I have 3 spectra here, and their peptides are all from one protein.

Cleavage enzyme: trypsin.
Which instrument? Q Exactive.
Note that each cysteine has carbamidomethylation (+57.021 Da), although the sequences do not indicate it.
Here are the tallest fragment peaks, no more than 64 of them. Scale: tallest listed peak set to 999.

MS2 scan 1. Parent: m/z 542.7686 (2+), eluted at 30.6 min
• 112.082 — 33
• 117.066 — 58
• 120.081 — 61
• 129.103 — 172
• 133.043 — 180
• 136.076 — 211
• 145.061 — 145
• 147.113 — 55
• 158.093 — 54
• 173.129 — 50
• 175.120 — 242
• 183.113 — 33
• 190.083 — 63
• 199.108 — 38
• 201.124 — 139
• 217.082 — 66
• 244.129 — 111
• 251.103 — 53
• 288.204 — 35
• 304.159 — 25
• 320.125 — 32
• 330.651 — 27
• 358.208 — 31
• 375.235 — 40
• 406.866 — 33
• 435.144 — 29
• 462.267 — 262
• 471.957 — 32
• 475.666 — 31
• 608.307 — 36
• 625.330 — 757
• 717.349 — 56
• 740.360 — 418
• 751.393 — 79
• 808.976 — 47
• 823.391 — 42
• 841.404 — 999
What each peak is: y1 at 175.120; y2 at 288.204; y3 at 375.235; y4 at 462.267; y5 at 625.330; y6 at 740.360; y7 at 841.404; b2 at 145.061; b3 at 244.129; y1-NH3 at 158.093; y3-NH3 at 358.208; y5-NH3 at 608.307; y7-H2O at 823.391; a2 at 117.066; VT-CO internal at 173.129; VT-H2O internal at 183.113; VT internal at 201.124; TD internal at 217.082; YS internal at 251.103; imm(Y) at 136.076
Suggested sequence: SGVTDYSSIR (99%)

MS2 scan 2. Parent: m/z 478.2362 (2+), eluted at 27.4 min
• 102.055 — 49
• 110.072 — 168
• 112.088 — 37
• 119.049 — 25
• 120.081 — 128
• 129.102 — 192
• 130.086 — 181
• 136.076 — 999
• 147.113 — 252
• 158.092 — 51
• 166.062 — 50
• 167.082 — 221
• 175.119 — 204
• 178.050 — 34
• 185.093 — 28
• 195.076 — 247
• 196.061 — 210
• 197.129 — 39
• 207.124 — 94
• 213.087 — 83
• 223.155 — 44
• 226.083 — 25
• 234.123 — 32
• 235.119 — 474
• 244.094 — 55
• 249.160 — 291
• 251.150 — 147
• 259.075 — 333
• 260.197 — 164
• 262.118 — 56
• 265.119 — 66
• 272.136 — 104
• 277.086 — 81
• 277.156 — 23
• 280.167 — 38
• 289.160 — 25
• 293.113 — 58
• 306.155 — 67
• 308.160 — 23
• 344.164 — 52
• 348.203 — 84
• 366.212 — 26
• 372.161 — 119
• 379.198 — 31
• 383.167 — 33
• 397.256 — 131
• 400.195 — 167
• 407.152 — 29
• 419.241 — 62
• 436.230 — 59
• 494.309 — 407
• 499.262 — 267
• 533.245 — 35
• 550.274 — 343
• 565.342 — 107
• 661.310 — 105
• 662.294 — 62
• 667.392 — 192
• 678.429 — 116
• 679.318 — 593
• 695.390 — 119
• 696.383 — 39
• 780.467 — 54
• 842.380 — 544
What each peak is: y1 at 175.119; y2 at 289.160; y3 at 436.230; y4 at 550.274; y5 at 679.318; y6 at 842.380; b2 at 277.156; y1-NH3 at 158.092; y2-NH3 at 272.136; y4-NH3 at 533.245; y5-H2O at 661.310; y5-NH3 at 662.294; a2 at 249.160; imm(E) at 102.055; imm(R-NH3) at 112.088; imm(F) at 120.081; imm(Y) at 136.076
Suggested sequence: IYENFNR (99%)
Probably co-isolated: EM(+15.99)LAPHLK (2+, m/z 477.76): y1 at 147.113; y2 at 260.197; b2 at 277.086; y3 at 397.256; y4 at 494.309; y5 at 565.342; y6 at 678.429

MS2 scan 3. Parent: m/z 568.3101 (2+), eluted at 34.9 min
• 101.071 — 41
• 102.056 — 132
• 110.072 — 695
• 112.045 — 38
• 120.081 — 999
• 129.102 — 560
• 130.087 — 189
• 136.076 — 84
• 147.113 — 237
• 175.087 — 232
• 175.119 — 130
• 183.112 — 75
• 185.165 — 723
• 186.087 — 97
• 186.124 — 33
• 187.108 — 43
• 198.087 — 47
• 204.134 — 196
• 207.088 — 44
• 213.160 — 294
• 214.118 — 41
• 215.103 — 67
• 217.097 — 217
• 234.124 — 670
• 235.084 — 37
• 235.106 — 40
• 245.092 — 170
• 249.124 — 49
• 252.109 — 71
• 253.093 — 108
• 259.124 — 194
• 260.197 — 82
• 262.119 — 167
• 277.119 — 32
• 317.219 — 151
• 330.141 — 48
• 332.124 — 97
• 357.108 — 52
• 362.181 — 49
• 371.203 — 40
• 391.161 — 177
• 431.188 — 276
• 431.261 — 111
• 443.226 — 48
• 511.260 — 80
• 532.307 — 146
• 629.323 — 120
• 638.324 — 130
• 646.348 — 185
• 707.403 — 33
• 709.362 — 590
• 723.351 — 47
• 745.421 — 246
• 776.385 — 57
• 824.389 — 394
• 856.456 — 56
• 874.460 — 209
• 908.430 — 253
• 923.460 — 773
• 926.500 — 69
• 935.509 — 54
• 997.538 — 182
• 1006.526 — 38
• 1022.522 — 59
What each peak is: y1 at 175.119; y5 at 638.324; y6 at 709.362; y7 at 824.389; y8 at 923.460; y9 at 1022.522; b2 at 213.160; y3-NH3 at 371.203; a2 at 185.165; imm(Y) at 136.076
Suggested sequence: IVVDASYNVR (99%)
Probably co-isolated: NFEVNTNLGK (2+, m/z 568.29): y1 at 147.113; y2 at 204.134; b2 at 262.119; y3 at 317.219; b3 at 391.161; y4 at 431.261; y5 at 532.307; y6 at 646.348; y7 at 745.421; y8 at 874.460

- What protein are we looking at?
  Soluble ligand binding domain-containingprotein (TPE_1069, S5ZTV9, Treponema pedis).

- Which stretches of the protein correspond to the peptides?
  IVVDASYNVR (69-78), SGVTDYSSIR (150-159), IYENFNR (345-351).

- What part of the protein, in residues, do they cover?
  27 of its 479 residues (6%).